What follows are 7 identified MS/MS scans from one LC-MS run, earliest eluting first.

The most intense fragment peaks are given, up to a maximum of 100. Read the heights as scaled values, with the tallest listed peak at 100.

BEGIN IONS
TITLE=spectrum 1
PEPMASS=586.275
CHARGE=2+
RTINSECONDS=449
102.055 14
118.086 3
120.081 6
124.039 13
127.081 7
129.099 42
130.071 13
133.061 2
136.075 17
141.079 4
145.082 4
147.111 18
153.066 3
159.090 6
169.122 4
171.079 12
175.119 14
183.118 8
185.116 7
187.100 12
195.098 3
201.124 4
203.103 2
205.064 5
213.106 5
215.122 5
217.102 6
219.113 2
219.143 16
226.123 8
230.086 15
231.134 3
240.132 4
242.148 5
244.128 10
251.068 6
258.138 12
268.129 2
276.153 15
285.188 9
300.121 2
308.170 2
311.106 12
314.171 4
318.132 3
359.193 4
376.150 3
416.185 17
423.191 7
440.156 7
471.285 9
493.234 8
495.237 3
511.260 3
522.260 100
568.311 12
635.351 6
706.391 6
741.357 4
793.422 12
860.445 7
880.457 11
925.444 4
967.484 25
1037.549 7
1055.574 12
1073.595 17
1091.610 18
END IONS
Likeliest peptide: GM(ox)SSSAIPYSR
Certainty: 99%
Marked peaks:
- y4, 522.260
- y9, 967.484
- imm Y, 136.075
- y1, 175.119
- y7, 793.422
- y8, 880.457
- y5, 635.351
- y6, 706.391
- b2, 205.064
- int. SSAI, 359.193

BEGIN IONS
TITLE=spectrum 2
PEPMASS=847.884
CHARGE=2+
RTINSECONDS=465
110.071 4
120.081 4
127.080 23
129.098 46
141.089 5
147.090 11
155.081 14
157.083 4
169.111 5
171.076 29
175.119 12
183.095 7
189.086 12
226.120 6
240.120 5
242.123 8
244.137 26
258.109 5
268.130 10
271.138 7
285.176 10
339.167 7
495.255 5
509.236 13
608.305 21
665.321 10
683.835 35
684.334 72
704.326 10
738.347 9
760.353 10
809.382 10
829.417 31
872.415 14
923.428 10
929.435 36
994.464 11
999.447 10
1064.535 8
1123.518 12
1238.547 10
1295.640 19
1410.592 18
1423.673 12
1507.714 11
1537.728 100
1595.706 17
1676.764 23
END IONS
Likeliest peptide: VGKGDDEANAATEFDR
Certainty: 90%
Marked peaks:
- y13, 1410.592
- y15, 1595.706
- y1, 175.119
- y10, 1123.518
- y9, 994.464
- y8, 923.428
- y7, 809.382
- y11, 1238.547
- y6, 738.347
- imm F, 120.081

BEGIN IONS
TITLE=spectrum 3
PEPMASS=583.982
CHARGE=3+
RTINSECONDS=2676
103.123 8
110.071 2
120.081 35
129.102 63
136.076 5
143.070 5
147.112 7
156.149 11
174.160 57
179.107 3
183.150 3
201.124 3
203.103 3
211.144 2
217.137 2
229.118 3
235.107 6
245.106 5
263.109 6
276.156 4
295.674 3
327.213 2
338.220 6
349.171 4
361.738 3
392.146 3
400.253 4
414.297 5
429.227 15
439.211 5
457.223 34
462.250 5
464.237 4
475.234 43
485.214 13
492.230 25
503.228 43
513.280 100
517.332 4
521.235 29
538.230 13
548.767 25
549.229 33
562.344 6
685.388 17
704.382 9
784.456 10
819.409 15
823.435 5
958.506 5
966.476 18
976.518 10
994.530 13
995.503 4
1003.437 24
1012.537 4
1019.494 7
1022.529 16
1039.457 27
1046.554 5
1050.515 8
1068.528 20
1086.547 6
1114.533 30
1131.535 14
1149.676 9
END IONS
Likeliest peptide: KTAVIDGVFDEVSLEK
Certainty: 90%
Marked peaks:
- y1-18, 129.102
- y8-17^2+, 475.234
- imm F, 120.081
- y8, 966.476
- b7, 685.388
- y7, 819.409
- b8, 784.456
- y6, 704.382
- y1, 147.112
- b10, 1046.554
- b4, 400.253
- y2, 276.156

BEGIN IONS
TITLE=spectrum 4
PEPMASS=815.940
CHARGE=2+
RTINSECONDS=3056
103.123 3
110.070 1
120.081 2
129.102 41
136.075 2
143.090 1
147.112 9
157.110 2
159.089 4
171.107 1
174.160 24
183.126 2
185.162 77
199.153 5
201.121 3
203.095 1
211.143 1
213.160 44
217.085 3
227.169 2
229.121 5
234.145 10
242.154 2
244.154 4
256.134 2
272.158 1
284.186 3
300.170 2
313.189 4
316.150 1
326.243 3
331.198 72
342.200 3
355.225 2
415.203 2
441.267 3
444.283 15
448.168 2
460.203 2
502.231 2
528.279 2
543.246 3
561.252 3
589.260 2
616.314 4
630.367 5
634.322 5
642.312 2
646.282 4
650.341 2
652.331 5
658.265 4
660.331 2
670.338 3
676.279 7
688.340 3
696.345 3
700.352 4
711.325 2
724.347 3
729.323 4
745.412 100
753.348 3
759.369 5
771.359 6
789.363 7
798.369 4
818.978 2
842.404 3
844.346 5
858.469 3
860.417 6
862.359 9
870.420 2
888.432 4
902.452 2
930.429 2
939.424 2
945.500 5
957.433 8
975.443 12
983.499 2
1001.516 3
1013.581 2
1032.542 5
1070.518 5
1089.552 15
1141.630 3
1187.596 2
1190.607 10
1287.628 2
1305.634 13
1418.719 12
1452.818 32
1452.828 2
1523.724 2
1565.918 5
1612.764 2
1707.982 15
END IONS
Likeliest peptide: VILDTGSSDLWIPSK
Certainty: 99%
Marked peaks:
- a2, 185.162
- y3, 331.198
- b2, 213.160
- y1-18, 129.102
- y10, 1089.552
- y4, 444.283
- y12, 1305.634
- y13, 1418.719
- y11, 1190.607
- y2, 234.145
- y1, 147.112
- y9, 1032.542
- int. LD, 229.121
- y8, 945.500
- y5, 630.367
- y3-18, 313.189
- b9, 888.432
- b3, 326.243
- y7, 858.469
- int. ILD, 342.200
- b4, 441.267
- b10, 1001.516
- y12-18, 1287.628
- int. SDLW, 502.231
- b11, 1187.596
- b9-18, 870.420
- int. DLWI, 528.279
- int. LW, 300.170
- b10-18, 983.499
- int. SDL, 316.150
- int. IP, 211.143

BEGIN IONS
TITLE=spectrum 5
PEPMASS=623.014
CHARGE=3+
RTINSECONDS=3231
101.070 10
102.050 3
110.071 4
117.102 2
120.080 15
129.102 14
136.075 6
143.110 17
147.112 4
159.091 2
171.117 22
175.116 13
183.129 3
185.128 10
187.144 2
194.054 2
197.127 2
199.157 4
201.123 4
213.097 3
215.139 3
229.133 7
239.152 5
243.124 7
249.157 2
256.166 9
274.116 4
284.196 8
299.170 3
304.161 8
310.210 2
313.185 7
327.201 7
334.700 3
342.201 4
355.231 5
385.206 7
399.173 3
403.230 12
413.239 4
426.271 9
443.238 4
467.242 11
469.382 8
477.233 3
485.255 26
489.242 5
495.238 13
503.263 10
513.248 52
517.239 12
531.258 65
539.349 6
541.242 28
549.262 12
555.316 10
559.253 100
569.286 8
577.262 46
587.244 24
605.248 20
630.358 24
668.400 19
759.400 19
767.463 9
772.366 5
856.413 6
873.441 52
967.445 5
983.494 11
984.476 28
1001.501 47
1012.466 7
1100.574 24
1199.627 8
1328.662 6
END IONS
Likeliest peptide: VAIAALEVVQNENLVER
Certainty: 99%
Marked peaks:
- y7, 873.441
- y8, 1001.501
- y8-17, 984.476
- y5, 630.358
- y9, 1100.574
- b7, 668.400
- y6, 759.400
- y1, 175.116
- y3, 403.230
- y8-18, 983.494
- imm Q, 101.070
- b5, 426.271
- int. AIA, 256.166
- b8, 767.463
- y2, 304.161
- b3, 284.196
- y10, 1199.627
- int. AALE, 385.206
- int. VVQ, 327.201
- y7-17, 856.413
- b6, 539.349
- y11, 1328.662
- b4, 355.231
- int. LEV, 342.201
- int. ALEV, 413.239

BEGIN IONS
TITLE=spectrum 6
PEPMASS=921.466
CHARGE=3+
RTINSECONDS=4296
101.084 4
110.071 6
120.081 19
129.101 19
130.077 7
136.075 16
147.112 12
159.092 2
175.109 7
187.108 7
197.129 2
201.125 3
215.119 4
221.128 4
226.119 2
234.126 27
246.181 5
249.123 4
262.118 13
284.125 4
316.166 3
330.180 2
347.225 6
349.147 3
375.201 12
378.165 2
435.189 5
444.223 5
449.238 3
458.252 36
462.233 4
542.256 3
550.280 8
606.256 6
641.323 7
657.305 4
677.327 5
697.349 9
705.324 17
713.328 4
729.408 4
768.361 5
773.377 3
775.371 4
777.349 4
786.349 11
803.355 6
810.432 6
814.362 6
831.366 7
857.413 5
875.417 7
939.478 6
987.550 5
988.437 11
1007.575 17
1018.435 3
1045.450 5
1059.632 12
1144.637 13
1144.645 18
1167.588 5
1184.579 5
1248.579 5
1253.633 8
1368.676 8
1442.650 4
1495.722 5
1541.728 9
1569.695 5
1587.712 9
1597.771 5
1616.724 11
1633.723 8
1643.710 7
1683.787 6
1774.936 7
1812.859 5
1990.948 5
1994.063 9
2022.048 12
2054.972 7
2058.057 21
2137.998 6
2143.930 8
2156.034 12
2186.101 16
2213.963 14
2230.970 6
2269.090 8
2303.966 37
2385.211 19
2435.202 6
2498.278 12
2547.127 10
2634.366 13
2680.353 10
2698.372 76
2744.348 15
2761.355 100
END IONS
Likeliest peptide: KGSM(ox)ADVPADLM(ox)EQIHGLETLFTVK
Certainty: 99%
Marked peaks:
- y18, 2058.057
- imm F, 120.081
- y1-18, 129.101
- y9, 1007.575
- b7, 705.324
- y10, 1144.637
- b20, 2156.034
- y1, 147.112
- b10, 988.437
- y18-64, 1994.063
- b21, 2269.090
- b19, 2054.972
- y15, 1774.936
- b7-64, 641.323
- b20-18, 2137.998
- imm H, 110.071
- b6, 606.256
- y3, 347.225
- b17, 1812.859
- b19-64, 1990.948
- y2, 246.181
- b12, 1248.579
- a7, 677.327
- b11-18^2+, 542.256

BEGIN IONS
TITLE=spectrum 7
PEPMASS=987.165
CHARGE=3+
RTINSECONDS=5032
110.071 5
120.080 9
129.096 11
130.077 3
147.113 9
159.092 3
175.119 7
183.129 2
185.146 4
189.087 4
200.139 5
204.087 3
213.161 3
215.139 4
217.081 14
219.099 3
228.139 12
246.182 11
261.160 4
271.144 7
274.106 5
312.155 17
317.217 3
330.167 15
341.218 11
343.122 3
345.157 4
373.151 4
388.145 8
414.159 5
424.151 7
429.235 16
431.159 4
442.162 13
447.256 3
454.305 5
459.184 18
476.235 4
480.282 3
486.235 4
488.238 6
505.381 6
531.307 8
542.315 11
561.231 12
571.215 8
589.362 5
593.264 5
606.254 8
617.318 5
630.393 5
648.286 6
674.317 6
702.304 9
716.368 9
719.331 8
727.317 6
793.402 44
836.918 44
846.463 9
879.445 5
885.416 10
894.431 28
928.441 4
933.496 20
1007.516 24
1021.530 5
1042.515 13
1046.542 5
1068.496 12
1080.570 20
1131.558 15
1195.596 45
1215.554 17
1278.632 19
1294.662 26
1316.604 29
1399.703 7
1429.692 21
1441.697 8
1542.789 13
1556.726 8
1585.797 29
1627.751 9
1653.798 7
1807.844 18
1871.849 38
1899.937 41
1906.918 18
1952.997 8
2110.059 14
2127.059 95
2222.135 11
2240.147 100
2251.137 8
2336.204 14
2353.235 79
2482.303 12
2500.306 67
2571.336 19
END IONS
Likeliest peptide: TDGNAFLINLIDSPGHVDFSSEVTAALR
Certainty: 99%
Marked peaks:
- y11, 1195.596
- y15^2+, 793.402
- y16^2+, 836.918
- y15, 1585.797
- y17^2+, 894.431
- y12, 1294.662
- y19^2+, 1007.516
- y10, 1080.570
- y9, 933.496
- b5, 459.184
- int. EVT-18, 312.155
- int. LIDS, 429.235
- int. EVT, 330.167
- y20-18, 2110.059
- y22-18, 2336.204
- b2, 217.081
- b10-17, 1042.515
- int. LIN, 341.218
- y13^2+, 716.368
- y8, 846.463
- b7-17, 702.304
- imm F, 120.080
- b7, 719.331
- b6, 606.254
- b4, 388.145
- y1, 175.119
- b3, 274.106
- int. LINL, 454.305
- imm H, 110.071
- y6, 630.393
- a2, 189.087

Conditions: The digesting enzyme was trypsin.